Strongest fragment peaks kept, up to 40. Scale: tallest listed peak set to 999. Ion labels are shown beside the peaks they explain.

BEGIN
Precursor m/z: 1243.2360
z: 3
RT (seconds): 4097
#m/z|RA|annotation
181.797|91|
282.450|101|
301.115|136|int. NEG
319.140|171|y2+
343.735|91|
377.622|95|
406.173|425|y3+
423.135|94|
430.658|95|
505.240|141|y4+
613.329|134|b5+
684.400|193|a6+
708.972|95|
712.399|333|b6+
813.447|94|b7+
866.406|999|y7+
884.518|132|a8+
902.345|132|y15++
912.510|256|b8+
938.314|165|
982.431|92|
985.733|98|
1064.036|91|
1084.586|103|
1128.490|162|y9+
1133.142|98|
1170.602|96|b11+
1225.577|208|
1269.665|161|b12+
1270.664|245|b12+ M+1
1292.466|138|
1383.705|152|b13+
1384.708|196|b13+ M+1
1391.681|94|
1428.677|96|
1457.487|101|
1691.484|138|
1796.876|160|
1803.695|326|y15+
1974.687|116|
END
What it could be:
* VREEVVTVGNSVNEGLNQPTDDSC[Carbamidomethyl]FDPYTVSHY (fairly high, 90%)
Elemental formula: C159H239N43O59S | Error: +3.2 ppm | Intensity explained: 66% | Taxon: Homo sapiens

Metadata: Species: Homo sapiens. Recorded for this sample: clinical group: histologically normal; time: adult; material: urinary bladder; extract: basic reversed-phase peptide fractionation; method: basic reversed-phase fractionation, LTQ Orbitrap Elite; fraction: 05. The fragmentation method was HCD.